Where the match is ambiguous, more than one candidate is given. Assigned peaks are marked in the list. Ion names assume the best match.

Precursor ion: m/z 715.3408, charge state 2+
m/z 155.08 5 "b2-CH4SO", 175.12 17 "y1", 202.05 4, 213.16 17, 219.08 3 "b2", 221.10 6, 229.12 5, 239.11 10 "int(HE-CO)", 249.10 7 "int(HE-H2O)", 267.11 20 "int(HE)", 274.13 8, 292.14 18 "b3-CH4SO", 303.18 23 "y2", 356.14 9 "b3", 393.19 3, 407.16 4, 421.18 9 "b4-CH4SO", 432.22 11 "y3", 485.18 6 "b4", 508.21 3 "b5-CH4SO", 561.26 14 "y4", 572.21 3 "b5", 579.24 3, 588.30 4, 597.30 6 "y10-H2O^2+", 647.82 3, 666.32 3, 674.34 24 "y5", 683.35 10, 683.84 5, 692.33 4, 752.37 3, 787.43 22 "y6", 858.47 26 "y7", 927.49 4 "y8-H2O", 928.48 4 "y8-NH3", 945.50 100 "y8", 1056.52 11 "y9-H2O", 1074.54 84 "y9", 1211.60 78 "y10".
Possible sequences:
  AM[Oxidation]HESALLEEQR: 99%
Mods: oxidation on M2
Formula: C58H96N18O22S
Calculated monoisotopic mass: 1428.6667 Da
Intensity explained: 86%
Backbone bonds with an ion: 10 of 11
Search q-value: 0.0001
Organism: Homo sapiens

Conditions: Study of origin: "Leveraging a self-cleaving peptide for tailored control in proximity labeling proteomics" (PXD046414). Organism(s): Homo sapiens. Digestion of the proteins employed trypsin. The mass spectrometer used for acquisition was Q Exactive HF. Fragment peaks have been charge-reduced to 1+ wherever their charge could be determined.